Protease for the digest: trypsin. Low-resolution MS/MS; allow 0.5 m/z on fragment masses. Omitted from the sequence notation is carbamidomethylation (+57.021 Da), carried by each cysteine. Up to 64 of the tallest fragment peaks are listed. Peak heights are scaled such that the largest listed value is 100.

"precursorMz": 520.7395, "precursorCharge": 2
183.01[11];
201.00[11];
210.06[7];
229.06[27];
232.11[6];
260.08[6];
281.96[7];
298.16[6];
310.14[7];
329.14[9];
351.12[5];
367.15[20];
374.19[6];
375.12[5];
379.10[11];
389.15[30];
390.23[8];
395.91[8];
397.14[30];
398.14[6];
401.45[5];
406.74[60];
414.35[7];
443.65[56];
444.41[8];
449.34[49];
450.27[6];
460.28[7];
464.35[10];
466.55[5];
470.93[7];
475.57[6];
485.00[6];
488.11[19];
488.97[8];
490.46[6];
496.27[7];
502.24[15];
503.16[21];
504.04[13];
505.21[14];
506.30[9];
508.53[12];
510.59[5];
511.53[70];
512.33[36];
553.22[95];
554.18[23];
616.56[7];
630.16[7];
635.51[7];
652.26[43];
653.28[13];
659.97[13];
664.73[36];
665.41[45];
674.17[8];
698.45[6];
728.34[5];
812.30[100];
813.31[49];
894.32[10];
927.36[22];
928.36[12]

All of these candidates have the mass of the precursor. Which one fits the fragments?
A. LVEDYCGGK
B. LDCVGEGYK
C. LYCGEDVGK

B. b and y ions matched: 4 for A, 14 for B and 4 for C.

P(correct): 0.99
Peaks accounted for: a2 (201.00), b2 (229.06), y2 (310.14), y3 (367.15), b3 (389.15), b3 M+1 (390.23), y7^2 (406.74), y8^2 (464.35), b4 (488.11), b4 M+1 (488.97), y4 (496.27), p-H2O^2 (511.53), y5 (553.22), y5 M+1 (554.18), y6 (652.26), y6 M+1 (653.28), b6 (674.17), y7 (812.30), y7 M+1 (813.31), b8 (894.32), y8 (927.36), y8 M+1 (928.36)